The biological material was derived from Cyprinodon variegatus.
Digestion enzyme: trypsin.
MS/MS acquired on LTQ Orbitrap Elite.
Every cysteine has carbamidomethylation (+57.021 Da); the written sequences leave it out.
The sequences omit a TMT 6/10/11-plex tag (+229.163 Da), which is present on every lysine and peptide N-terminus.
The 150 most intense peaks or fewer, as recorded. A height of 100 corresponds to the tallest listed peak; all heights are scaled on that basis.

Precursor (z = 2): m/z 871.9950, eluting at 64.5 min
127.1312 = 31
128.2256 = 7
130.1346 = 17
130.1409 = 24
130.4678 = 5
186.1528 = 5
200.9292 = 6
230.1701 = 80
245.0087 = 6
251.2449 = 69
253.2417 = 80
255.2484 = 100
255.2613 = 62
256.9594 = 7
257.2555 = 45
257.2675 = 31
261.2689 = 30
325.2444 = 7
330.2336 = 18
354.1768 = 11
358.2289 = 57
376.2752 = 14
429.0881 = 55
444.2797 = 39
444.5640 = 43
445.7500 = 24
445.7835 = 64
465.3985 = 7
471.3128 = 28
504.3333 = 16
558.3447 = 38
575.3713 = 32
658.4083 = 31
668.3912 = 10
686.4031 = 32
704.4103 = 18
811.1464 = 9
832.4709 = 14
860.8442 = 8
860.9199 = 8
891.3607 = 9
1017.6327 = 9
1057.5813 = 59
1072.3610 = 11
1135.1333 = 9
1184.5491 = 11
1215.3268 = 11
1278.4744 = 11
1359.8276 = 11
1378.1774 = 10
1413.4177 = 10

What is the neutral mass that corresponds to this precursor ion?
(m/z − 1.00728) × 2 = 1741.975 Da.

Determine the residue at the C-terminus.
Lysine [K].

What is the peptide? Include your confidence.
QLSQPQQEAQK [very strong, 99%]

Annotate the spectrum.
127.1312 [reporter ion] | 130.1346 [reporter ion] | 130.1409 [reporter ion] | 230.1701 [cleaved tag] | 330.2336 [a1] | 354.1768 [internal QPQ] | 358.2289 [b1] | 376.2752 [y1] | 471.3128 [b2] | 504.3333 [y2] | 558.3447 [b3] | 575.3713 [y3] | 658.4083 [a4] | 668.3912 [b4-H2O] | 686.4031 [b4] | 704.4103 [y4] | 832.4709 [y5] | 1057.5813 [y7]